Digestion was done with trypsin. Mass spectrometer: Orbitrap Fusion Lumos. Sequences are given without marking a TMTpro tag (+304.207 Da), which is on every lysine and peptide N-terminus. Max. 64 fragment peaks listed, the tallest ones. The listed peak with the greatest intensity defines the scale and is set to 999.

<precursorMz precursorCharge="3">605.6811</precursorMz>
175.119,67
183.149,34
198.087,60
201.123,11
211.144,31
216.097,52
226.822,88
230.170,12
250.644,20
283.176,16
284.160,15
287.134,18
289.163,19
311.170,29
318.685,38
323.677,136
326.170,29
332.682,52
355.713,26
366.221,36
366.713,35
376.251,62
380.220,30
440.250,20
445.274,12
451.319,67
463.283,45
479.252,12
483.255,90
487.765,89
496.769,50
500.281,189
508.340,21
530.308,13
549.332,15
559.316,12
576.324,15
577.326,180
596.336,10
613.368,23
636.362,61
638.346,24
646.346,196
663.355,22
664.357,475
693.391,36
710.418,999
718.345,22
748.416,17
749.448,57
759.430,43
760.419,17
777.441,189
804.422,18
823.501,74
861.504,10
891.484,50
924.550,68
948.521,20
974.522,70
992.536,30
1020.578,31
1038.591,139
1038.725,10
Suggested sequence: ASNSINTLPLPVER
Estimated probability: 99%
Chemical formula: C73[13C]7H136N20[15N]2O25 | Intensity explained: 79% | Bond coverage: 11 of 13 | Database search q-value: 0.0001
Fragment assignments: 175.12 y1; 500.28 y4; 250.64 y4++; 613.37 y5; 710.42 y6; 355.71 y6++; 823.50 y7; 924.55 y8; 1038.59 y9; 376.25 b1; 463.28 b2; 577.33 b3; 664.36 b4; 777.44 b5; 891.48 b6; 992.54 b7; 287.13 y2-NH3; 483.26 y4-NH3; 596.34 y5-NH3; 693.39 y6-NH3; 1020.58 y9-H2O; 445.27 b2-H2O; 559.32 b3-H2O; 646.35 b4-H2O; 759.43 b5-H2O; 760.42 b5-NH3; 974.52 b7-H2O; 549.33 a3; 636.36 a4; 749.45 a5; 183.15 int LP-CO; 198.09 int NT-H2O; 201.12 int SI; 211.14 int LP; 216.10 int NT; 326.17 int PVE